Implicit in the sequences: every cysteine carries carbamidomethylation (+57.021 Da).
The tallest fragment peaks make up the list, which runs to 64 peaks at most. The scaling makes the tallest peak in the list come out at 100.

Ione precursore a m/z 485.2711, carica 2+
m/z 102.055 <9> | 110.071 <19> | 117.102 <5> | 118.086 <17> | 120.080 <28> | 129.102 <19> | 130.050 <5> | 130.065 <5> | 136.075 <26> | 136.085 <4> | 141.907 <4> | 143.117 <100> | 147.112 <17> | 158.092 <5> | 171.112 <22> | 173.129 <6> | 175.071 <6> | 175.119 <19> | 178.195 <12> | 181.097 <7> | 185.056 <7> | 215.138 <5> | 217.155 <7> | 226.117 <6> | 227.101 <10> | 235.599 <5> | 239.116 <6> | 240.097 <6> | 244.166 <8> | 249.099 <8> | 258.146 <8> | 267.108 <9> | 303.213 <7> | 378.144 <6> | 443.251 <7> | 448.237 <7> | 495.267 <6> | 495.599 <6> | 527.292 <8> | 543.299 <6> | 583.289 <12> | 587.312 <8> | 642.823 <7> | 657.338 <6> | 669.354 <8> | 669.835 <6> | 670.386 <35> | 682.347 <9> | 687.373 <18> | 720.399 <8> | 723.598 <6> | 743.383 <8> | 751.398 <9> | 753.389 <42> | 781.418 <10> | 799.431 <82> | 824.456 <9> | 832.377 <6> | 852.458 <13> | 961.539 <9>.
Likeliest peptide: GLEARPEVV
Match confidence: 0.98
Modifications: none
Calculated monoisotopic mass: 968.5291 Da
Precursor error: -1.5 ppm
Explained intensity: 46%
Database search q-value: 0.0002
Organism: Homo sapiens
Measured neutral mass: 968.528 Da
Order taken from the database: G1-L2, A4-R5, P6-E7
Ions assigned: 118.09 y1 | 217.16 y2 | 443.25 y4 | 670.39 y6 | 799.43 y7 | 171.11 b2 | 527.29 b5 | 753.39 b7 | 852.46 b8 | 781.42 y7-H2O | 143.12 a2 | 227.10 PE internal | 102.06 immonium E

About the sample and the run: The sample was sourced from Homo sapiens. Conditions of this sample: material: retinal pigment epithelium, organelle-enriched fraction; clinical group: early AMD (Minnesota Grading System stage 2). The digesting enzyme was trypsin. Measured on Orbitrap Fusion Lumos.